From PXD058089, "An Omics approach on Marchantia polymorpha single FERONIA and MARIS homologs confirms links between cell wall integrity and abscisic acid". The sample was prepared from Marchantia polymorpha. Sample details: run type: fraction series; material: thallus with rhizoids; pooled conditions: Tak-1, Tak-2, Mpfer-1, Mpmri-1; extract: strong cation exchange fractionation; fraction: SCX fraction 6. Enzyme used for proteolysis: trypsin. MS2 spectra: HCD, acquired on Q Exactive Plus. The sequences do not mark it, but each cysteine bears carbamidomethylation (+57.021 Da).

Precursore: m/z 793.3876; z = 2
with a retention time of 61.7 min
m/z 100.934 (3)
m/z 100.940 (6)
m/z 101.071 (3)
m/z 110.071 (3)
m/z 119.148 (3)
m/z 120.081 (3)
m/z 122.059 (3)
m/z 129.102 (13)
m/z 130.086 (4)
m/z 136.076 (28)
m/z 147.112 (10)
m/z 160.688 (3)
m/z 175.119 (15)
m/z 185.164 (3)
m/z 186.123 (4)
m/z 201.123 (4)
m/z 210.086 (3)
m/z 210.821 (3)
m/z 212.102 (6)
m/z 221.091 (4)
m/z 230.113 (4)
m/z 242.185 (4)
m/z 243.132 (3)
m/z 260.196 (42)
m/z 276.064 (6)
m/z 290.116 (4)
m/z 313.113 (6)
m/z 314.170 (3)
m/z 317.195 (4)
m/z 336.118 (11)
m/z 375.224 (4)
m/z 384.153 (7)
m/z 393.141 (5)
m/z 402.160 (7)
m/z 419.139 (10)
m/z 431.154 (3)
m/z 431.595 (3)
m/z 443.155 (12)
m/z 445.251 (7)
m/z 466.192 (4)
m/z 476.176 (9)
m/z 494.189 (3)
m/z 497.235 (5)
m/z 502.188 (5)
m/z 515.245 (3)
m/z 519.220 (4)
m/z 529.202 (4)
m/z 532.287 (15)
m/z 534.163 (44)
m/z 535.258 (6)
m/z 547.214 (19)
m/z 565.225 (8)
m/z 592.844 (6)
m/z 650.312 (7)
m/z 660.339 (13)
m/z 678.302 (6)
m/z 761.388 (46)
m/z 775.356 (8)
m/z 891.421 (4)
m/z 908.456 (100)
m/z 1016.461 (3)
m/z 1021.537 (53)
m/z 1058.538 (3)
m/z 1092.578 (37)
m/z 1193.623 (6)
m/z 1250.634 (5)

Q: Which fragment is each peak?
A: y1 at 175.12; y3 at 317.20; y5 at 445.25; y6 at 532.29; y7 at 660.34; y8 at 761.39; y9 at 908.46; y10 at 1021.54; y11 at 1092.58; y12 at 1193.62; y13 at 1250.63; b2 at 221.09; b3 at 336.12; b4 at 393.14; b5 at 494.19; b6 at 565.23; b7 at 678.30; y9-17 at 891.42; b5-18 at 476.18; b6-18 at 547.21; a5 at 466.19; a7 at 650.31; internal TQ-18 at 212.10; internal TQ at 230.11; immonium Q at 101.07; immonium F at 120.08; immonium Y at 136.08

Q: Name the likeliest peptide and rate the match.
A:
1. YGN[+0.9840]GTAIFTQSGAAAR 99%

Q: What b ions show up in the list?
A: b2, b3, b4, b5, b6 and b7.